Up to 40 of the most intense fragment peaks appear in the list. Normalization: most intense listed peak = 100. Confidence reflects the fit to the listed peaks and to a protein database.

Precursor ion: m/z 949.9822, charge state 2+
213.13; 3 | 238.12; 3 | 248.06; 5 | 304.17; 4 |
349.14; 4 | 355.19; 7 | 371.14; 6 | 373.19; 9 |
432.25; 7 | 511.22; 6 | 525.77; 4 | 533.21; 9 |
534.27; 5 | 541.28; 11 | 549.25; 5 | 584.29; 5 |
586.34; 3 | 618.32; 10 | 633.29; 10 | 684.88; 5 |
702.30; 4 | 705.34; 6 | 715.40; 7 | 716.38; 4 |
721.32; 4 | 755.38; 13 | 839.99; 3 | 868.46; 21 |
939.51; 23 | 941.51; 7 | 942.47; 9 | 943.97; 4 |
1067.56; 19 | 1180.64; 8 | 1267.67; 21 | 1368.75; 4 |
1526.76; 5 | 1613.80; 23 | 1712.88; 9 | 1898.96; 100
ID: WVSC(cam)VSLQALHDALSGR (prob. 0.99)
Molecular formula: C82H131N25O25S | Precursor mass error: +1.6 ppm | Explained intensity: 69% | Bond coverage: 12 of 16 | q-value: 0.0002 | Order taken from the database: D12-A13, L14-R17
Ions assigned:
mz,ion
432.25,y4+
618.32,y6+
755.38,y7+
868.46,y8+
939.51,y9+
1067.56,y10+
534.27,y10++
1180.64,y11+
1267.67,y12+
1526.76,y14+
1613.80,y15+
1712.88,y16+
373.19,b3+
533.21,b4+
525.77,y10-NH3++
1898.96,parent+

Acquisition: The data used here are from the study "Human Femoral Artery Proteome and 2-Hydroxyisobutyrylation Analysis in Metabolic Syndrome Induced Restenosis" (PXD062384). Derived from Homo sapiens. The proteins underwent trypsin digestion. The experiment used timsTOF Pro as its mass spectrometer. Fragments with a clear isotope pattern were recalculated as singly charged ions.